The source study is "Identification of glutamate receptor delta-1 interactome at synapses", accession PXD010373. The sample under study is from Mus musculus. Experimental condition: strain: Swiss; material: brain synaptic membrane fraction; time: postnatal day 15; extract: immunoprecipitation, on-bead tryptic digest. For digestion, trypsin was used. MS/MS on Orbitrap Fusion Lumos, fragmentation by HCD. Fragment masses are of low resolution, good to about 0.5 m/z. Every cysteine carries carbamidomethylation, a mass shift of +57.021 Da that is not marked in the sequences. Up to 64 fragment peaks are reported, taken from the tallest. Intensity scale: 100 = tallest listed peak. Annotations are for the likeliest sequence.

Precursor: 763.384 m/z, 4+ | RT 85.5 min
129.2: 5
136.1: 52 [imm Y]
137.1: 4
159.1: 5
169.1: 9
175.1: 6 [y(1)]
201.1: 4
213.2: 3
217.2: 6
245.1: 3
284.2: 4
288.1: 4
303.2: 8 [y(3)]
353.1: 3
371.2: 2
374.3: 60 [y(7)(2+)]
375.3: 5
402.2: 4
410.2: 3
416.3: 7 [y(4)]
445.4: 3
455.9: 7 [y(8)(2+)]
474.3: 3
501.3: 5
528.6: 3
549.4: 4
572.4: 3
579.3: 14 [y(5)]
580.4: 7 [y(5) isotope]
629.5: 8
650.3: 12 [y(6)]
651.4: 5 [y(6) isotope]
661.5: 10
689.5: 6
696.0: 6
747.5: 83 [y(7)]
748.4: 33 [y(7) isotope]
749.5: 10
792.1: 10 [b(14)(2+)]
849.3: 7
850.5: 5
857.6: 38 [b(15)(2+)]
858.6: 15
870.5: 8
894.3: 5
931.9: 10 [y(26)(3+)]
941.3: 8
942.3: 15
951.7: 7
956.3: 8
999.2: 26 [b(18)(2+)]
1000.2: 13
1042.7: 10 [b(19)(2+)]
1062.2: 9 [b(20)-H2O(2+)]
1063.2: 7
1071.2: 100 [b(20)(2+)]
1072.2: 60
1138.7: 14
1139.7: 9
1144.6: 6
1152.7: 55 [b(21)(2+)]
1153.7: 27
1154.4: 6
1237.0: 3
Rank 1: WAEALREISGRLAEMPADSGYPAYLGAR (prob. 0.99)
Monoisotopic mass: 3049.5080 Da
Bonds covered: 12 of 27
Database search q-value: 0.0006
Protein match: V-type proton ATPase catalytic subunit A (Atp6v1a, P50516)
Precursor neutral mass: 3049.507 Da